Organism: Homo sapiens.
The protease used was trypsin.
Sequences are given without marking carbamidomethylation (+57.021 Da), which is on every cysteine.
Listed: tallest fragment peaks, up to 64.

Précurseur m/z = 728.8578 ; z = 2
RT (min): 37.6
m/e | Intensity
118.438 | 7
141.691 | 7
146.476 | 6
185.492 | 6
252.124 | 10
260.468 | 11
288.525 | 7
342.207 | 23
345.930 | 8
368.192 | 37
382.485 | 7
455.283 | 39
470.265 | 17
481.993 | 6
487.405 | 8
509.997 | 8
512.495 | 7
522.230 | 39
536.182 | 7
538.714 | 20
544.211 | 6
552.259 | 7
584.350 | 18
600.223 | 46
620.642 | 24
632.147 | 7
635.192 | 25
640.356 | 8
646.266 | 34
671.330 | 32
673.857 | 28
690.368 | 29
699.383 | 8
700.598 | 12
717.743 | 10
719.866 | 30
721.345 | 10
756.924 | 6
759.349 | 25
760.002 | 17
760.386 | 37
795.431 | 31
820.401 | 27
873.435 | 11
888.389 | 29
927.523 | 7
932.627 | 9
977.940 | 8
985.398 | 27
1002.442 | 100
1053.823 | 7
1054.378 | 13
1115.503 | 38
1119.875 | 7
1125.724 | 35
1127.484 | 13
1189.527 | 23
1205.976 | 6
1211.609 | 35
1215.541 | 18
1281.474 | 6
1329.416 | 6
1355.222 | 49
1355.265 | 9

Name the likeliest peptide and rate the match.
VEILNELY(+79.97)QQK, probability 99%

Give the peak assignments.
{"646.266": "y4", "759.349": "y5", "888.389": "y6", "1002.442": "y7", "1115.503": "y8", "342.207": "b3", "455.283": "b4", "985.398": "y7-NH3", "719.866": "precursor-H2O(2+)", "470.265": "internal EILN"}

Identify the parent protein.
Transport and Golgi organization protein 1 homolog (MIA3, Q5JRA6), residues 1520 to 1530.